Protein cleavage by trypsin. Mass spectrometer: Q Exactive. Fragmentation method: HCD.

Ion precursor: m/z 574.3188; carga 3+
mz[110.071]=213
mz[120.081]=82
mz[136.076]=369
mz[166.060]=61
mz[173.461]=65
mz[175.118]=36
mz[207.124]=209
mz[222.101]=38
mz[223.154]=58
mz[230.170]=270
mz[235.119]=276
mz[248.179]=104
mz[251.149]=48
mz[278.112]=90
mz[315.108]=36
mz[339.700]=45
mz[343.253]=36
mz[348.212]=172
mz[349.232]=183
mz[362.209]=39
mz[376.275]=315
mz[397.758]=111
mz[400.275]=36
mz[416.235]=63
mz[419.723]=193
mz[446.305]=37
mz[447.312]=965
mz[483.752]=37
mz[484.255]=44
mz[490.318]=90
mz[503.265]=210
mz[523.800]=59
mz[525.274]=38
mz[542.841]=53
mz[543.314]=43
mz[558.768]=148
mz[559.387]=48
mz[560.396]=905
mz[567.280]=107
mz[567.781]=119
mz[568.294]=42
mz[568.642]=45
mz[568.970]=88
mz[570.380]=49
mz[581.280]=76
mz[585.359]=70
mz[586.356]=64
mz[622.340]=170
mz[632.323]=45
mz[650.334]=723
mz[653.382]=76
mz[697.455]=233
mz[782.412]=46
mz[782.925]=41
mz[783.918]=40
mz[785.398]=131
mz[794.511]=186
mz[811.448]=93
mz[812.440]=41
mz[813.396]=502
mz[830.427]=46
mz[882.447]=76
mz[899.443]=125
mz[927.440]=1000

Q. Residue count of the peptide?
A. 11 residues long.

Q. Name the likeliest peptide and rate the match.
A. [TMT6plex]-GESFYNPHIAK[TMT6plex]
Match confidence: 0.99

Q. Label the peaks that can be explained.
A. imm(H) at 110.071; imm(F) at 120.081; imm(Y) at 136.076; internal PH-CO at 207.124; internal HI-CO at 223.154; tag ion at 230.170; internal PH at 235.119; internal HI at 251.149; internal YN at 278.112; y4 2+ at 349.232; y1 at 376.275; y5 2+ at 397.758; b2 at 416.235; y2 at 447.312; b3 at 503.265; y3 at 560.396; p-NH3 3+ at 568.642; b8 2+ at 581.280; a4 at 622.340; b4-H2O at 632.323; b4 at 650.334; y4 at 697.455; a5 at 785.398; y5 at 794.511; b5 at 813.396; a6 at 899.443; b6 at 927.440

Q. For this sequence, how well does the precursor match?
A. The calculated m/z comes out at 574.3189, for an error of -0.2 ppm.

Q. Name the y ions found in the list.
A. y1, y2, y3, y4 and y5.

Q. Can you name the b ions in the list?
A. b2, b3, b4, b5, b6 and b8.

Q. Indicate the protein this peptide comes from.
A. Arginine--tRNA ligase, chloroplastic/mitochondrial (EMB1027, O23247), residues 324 to 334; it is shared, with other genes numbering 3.